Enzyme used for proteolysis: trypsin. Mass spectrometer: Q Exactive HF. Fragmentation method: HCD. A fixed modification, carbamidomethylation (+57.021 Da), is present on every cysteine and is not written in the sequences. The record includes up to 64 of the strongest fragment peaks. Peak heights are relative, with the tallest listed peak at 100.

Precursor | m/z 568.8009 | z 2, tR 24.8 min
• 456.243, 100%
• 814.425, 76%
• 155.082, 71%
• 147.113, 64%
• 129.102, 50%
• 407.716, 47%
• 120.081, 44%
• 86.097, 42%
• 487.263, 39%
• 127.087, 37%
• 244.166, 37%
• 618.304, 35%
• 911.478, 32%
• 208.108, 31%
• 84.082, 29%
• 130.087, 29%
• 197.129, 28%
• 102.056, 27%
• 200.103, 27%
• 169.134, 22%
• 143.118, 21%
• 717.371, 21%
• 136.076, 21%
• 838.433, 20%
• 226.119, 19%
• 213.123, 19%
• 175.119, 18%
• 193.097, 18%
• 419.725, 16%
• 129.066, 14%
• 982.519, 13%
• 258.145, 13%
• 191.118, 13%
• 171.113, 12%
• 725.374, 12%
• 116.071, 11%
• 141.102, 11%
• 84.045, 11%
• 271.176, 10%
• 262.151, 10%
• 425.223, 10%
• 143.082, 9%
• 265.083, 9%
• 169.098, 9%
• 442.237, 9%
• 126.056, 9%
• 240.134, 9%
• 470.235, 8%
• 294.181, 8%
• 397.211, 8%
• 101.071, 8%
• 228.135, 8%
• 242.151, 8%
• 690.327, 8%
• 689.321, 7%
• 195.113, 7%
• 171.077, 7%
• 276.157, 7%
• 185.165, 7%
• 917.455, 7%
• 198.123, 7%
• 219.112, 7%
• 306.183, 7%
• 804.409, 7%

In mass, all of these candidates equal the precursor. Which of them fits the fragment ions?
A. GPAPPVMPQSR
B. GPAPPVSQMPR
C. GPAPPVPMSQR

Candidate A.

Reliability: 0.99
Peak assignments: y1 = 175.119 | y2 = 262.151 | y4 = 487.263 | y5 = 618.304 | y6 = 717.371 | y7 = 814.425 | y7 2+ = 407.716 | y8 = 911.478 | y8 2+ = 456.243 | y9 = 982.519 | b2 = 155.082 | b3 = 226.119 | y4-NH3 = 470.235 | b3-H2O = 208.108 | a2 = 127.087 | a3 = 198.123 | int. PA-CO = 141.102 | int. PA = 169.098 | int. PV-CO = 169.134 | int. PP = 195.113 | int. PV = 197.129 | int. PPV = 294.181 | int. PPVM = 425.223 | immonium Q-NH3 = 84.045 | immonium Q = 101.071